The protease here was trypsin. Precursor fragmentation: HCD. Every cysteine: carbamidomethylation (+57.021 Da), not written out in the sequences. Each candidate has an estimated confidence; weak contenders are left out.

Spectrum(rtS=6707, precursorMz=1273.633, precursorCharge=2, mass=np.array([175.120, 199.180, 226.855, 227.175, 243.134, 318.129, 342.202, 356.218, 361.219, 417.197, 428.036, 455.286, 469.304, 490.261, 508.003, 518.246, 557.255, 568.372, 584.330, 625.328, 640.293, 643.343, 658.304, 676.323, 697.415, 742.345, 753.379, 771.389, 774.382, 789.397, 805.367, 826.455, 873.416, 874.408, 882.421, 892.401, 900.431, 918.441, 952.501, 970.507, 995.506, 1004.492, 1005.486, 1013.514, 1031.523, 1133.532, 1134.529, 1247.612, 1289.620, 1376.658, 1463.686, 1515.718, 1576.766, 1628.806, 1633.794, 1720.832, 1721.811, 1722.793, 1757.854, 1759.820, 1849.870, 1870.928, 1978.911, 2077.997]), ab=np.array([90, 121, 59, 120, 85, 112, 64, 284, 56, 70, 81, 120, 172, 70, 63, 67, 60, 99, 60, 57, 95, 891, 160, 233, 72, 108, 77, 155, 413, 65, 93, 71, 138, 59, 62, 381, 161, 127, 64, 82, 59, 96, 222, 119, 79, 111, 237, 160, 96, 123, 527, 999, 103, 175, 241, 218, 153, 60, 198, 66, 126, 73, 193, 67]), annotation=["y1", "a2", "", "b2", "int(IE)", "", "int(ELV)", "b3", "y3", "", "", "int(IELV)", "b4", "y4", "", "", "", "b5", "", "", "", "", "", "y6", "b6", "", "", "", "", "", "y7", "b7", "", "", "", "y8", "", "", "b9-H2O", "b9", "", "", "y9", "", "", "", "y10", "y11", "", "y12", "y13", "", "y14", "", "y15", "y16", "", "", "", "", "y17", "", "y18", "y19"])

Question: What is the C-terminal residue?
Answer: Arginine (R)

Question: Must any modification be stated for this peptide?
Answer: No.

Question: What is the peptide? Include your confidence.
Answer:
#1 LIELVEESGISELEISEGEESVR: highly likely, 90%

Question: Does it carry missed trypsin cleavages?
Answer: No, none.

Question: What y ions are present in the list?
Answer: y1, y3, y4, y6, y7, y8, y9, y10, y11, y12, y13, y14, y15, y16, y17, y18 and y19.

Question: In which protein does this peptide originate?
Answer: Biotin carboxyl carrier protein of acetyl-CoA carboxylase (accB, P0ABE0), residues 9 to 31.

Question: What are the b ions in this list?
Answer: b2, b3, b4, b5, b6, b7 and b9.